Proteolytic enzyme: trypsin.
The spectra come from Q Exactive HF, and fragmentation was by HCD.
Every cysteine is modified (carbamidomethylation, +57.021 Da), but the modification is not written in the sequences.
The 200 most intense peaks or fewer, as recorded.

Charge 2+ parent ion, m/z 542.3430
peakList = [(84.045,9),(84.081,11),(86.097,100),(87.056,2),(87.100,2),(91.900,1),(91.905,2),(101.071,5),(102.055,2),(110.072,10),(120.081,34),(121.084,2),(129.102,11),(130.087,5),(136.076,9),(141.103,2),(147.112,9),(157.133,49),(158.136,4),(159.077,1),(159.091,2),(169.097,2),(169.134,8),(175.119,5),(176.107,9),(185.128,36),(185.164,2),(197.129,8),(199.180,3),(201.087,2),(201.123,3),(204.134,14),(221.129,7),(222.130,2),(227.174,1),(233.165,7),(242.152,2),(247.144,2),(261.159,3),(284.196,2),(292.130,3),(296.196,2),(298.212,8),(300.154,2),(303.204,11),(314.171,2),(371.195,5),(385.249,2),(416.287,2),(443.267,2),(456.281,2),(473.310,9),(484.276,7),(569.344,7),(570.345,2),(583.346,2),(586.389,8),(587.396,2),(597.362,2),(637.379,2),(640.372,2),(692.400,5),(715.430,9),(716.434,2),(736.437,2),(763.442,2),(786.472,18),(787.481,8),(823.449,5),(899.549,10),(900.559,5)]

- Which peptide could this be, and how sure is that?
  ALLAEIGLVGK - firm, 99%

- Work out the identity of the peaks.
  [(86.097, "imm. L/I"), (157.133, "a2+"), (185.128, "b2+"), (786.472, "y8+"), (204.134, "y2+"), (129.102, "y1-H2O+"), (84.081, "imm. K-NH3"), (303.204, "y3+"), (899.549, "y9+"), (147.112, "y1+"), (715.430, "y7+"), (84.045, "imm. E-H2O"), (473.310, "y5+"), (787.481, "y8+ iso1"), (586.389, "y6+"), (298.212, "b3+"), (130.087, "y1-NH3+"), (900.559, "y9+ iso1"), (371.195, "int(AEIG)"), (158.136, "a2+ iso1"), (199.180, "int(LL-CO)"), (716.434, "y7+ iso1"), (587.396, "y6+ iso1"), (284.196, "int(IGL)"), (87.100, "imm. L/I iso1"), (456.281, "y5-NH3+"), (416.287, "y4+"), (314.171, "int(LAE)"), (102.055, "imm. E"), (300.154, "int(EIG)"), (201.087, "int(AE)"), (227.174, "int(LL)")]

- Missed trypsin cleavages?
  The peptide contains none.